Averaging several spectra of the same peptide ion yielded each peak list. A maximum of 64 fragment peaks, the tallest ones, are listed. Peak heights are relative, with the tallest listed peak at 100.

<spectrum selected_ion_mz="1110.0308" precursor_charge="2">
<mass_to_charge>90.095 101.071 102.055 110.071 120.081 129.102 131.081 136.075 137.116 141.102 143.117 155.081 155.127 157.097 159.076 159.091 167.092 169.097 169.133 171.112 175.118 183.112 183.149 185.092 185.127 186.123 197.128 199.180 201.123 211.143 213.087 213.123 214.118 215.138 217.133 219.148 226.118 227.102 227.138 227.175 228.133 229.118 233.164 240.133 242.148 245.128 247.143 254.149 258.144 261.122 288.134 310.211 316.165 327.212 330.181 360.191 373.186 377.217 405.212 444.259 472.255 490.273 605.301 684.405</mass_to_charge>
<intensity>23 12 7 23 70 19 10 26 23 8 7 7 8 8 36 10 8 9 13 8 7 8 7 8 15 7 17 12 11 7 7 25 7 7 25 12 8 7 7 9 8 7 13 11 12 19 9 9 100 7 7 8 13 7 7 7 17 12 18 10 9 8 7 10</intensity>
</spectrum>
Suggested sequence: SAVFIPF(deam)AGVTQTWDDYTAK(deam), toss-up
Peak assignments:
101.071 → Q immonium
120.081 → F immonium
131.081 → a2
136.075 → Y immonium
159.076 → b2
159.091 → W immonium
201.123 → y2-H2O
228.133 → internal-AGV
240.133 → b3-H2O
258.144 → b3
377.217 → a4
405.212 → b4

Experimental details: The sample was obtained from Escherichia coli. For these spectra the fragmentation method was HCD.